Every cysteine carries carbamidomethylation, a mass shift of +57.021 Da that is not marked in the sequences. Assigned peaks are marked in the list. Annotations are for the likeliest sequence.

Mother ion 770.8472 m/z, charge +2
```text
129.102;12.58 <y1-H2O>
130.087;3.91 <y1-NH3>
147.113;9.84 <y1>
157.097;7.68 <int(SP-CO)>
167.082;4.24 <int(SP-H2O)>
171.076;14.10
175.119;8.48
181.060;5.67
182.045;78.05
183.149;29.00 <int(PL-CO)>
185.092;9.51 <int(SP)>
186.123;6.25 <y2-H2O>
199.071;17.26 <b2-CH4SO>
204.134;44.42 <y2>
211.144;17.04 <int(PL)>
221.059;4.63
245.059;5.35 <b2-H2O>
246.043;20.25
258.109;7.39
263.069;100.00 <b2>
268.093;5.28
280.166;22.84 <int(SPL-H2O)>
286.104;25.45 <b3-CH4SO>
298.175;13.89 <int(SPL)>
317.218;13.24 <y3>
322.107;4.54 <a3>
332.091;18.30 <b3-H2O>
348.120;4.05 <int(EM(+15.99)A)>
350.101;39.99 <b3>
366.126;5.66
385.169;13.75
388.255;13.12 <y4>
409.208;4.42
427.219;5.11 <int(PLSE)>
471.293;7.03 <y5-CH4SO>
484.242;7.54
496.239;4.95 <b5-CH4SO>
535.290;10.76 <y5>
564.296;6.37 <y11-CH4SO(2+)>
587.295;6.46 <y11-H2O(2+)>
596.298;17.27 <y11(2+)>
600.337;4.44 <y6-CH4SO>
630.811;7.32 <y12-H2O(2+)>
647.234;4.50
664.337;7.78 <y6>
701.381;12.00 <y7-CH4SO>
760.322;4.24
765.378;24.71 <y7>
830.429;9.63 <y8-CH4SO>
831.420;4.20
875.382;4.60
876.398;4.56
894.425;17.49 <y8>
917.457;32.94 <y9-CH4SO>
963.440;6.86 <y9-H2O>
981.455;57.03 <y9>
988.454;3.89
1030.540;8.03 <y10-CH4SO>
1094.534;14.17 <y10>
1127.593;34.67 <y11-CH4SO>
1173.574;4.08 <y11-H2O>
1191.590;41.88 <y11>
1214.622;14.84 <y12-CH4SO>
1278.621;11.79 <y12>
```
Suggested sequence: DM(+15.99)SPLSETEM(+15.99)ALGK
Probability: 0.99
Molecular formula: C62H105N15O26S2
Error: +0.1 ppm
Share of listed intensity explained: 80%
Bond coverage: 12 of 13
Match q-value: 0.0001
Protein match: Microtubule-associated protein 4 (MAP4, P27816)
Protein's organism: Homo sapiens
Observed mass: 1539.680 Da
Residues whose order the peaks leave open: D1-M2

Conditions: Species of origin: Homo sapiens. Sample conditions: strain: VCaP; material: prostate cancer cell line. The peptides result from digestion with trypsin. Spectra were recorded on Q Exactive Plus using HCD fragmentation.